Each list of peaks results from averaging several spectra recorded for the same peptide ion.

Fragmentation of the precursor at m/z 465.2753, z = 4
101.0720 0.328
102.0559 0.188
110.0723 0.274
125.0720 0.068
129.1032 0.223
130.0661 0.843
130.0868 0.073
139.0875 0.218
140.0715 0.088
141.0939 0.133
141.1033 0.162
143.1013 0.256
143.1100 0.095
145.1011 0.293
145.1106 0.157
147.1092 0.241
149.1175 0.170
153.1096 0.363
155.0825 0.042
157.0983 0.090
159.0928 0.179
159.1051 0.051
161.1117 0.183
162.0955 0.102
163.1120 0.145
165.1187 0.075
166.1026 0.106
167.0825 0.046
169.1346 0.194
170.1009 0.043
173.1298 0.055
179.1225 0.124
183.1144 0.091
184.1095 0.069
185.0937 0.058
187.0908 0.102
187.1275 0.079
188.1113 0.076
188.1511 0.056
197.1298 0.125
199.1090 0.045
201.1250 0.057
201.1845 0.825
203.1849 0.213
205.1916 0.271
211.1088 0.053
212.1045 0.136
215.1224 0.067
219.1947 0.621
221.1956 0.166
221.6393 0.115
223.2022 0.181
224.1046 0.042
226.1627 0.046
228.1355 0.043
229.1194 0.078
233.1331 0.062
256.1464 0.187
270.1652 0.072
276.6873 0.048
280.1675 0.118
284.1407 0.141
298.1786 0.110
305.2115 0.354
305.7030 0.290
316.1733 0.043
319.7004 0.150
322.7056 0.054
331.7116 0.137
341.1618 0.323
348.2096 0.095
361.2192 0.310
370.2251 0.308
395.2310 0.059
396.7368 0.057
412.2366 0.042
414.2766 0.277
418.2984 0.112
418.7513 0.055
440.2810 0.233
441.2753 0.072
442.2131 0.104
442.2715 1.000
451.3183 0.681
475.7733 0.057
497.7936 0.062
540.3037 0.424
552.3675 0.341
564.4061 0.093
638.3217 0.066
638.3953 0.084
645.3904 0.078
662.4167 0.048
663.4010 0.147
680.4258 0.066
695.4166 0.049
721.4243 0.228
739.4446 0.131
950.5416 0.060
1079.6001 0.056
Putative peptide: [iTRAQ8plex]-HPVTPWGVQTK[iTRAQ8plex]
Est. probability: 99%
Modifications: an iTRAQ 8-plex tag on the N-terminus and an iTRAQ 8-plex tag on K11; Chemical formula: C72[13C]14H136N22[15N]2O21; Theoretical neutral mass: 1857.0722 Da; Order not fixed by the main ion series: W6-G7
Fragment ions:
mz,ion
101.07,Q immonium
110.07,H immonium
159.09,W immonium
221.64,b1++
226.16,y1++
270.17,b2++
276.69,y2++
280.17,internal PVT-H2O
298.18,internal PVT
305.21,whole tag
319.70,b3++
331.71,y3-H2O++
341.16,internal PWG
361.22,b4-H2O++
370.23,b4++
395.23,internal PVTP
414.28,a1
418.75,b5++
442.21,internal TPWG
442.27,b1
451.32,y1
540.30,b7++
552.37,y2
638.32,internal PVTPWG
638.40,b3
662.42,y3-H2O
663.40,y3-NH3
680.43,y3
721.42,b4-H2O
739.44,b4
1079.60,b7

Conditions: Material from Escherichia coli was analysed. Fragmentation type: HCD.